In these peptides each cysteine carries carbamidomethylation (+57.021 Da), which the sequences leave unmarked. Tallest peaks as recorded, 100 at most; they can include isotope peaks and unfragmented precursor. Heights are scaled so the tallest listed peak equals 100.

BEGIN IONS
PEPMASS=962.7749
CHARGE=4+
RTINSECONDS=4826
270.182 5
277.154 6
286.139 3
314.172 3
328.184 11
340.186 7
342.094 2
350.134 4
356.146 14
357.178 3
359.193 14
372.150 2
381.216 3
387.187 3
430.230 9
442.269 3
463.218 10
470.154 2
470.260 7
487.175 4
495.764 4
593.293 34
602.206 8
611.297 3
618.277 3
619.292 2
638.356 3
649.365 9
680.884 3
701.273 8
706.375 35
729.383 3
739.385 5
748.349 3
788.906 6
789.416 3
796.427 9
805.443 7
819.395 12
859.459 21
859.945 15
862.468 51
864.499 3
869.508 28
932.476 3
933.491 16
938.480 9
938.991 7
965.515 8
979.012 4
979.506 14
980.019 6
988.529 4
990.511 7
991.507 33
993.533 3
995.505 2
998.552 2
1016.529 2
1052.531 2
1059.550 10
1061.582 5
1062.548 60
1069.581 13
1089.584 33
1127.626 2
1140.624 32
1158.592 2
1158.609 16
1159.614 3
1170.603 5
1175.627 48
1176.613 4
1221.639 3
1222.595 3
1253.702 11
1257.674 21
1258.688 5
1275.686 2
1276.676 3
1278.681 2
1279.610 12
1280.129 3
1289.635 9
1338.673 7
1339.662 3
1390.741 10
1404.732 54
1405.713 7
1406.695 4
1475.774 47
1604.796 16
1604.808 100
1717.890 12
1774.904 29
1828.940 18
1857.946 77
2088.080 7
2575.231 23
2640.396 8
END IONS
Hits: {"EPLPEEYVYFRKGLVLFTYLHLAAEPELAQALK": 0.60}
Fragment matches:
1140.624: y11
869.508: y8
1069.581: y10
1253.702: y12
1390.741: y13
340.186: b3
442.269: y4-NH3
998.552: y9

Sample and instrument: Proteomics-type runs of Bacillus samples. Digestion was done with trypsin.